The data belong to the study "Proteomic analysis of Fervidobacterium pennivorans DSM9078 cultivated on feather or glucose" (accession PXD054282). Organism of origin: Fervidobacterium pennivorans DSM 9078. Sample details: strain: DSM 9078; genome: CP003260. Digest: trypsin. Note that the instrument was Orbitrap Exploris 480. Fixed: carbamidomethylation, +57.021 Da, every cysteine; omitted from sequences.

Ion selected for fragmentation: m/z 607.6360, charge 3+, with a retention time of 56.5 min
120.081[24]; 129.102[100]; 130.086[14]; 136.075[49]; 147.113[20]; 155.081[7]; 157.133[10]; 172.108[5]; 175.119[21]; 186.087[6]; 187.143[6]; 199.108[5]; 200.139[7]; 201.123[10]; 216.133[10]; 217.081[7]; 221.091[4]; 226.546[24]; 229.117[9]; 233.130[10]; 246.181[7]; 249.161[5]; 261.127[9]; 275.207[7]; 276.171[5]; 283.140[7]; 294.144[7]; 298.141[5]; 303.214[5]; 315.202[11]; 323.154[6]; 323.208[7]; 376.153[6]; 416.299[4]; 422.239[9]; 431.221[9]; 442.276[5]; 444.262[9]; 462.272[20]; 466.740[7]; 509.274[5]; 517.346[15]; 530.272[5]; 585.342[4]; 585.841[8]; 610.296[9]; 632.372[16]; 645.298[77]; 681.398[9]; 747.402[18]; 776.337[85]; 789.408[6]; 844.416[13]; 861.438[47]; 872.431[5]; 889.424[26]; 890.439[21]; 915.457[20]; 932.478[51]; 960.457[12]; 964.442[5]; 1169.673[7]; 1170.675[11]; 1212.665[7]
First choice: [Gln->pyro-Glu]-QRYVDMIANDDTIKR
Confidence in the match: 99%
Modified residues: cyclisation to pyroglutamate on the N-terminus
Matched intensity: 52%
Cleavages seen: 11 of 14
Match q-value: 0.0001
Protein match: Lysine--tRNA ligase (lysS, H9UDF1)
Residues: 153-167
Residues whose order the peaks leave open: Q1-V4
Peak identities:
120.081[24] <unassigned>; 129.102[100] <unassigned>; 130.086[14] <unassigned>; 136.075[49] <imm. Y>; 147.113[20] <unassigned>; 155.081[7] <unassigned>; 157.133[10] <unassigned>; 172.108[5] <unassigned>; 175.119[21] <y1>; 186.087[6] <int AN>; 187.143[6] <unassigned>; 199.108[5] <unassigned>; 200.139[7] <y3-17^2+>; 201.123[10] <unassigned>; 216.133[10] <unassigned>; 217.081[7] <int DT>; 221.091[4] <unassigned>; 226.546[24] <unassigned>; 229.117[9] <unassigned>; 233.130[10] <unassigned>; 246.181[7] <unassigned>; 249.161[5] <unassigned>; 261.127[9] <unassigned>; 275.207[7] <unassigned>; 276.171[5] <unassigned>; 283.140[7] <unassigned>; 294.144[7] <unassigned>; 298.141[5] <unassigned>; 303.214[5] <y2>; 315.202[11] <unassigned>; 323.154[6] <b5^2+>; 323.208[7] <unassigned>; 376.153[6] <unassigned>; 416.299[4] <y3>; 422.239[9] <unassigned>; 431.221[9] <y7^2+>; 442.276[5] <unassigned>; 444.262[9] <unassigned>; 462.272[20] <unassigned>; 466.740[7] <y8^2+>; 509.274[5] <unassigned>; 517.346[15] <y4>; 530.272[5] <b4>; 585.342[4] <unassigned>; 585.841[8] <unassigned>; 610.296[9] <unassigned>; 632.372[16] <y5>; 645.298[77] <b5>; 681.398[9] <unassigned>; 747.402[18] <y6>; 776.337[85] <b6>; 789.408[6] <unassigned>; 844.416[13] <y7-17>; 861.438[47] <y7>; 872.431[5] <unassigned>; 889.424[26] <b7>; 890.439[21] <unassigned>; 915.457[20] <y8-17>; 932.478[51] <y8>; 960.457[12] <b8>; 964.442[5] <unassigned>; 1169.673[7] <unassigned>; 1170.675[11] <unassigned>; 1212.665[7] <unassigned>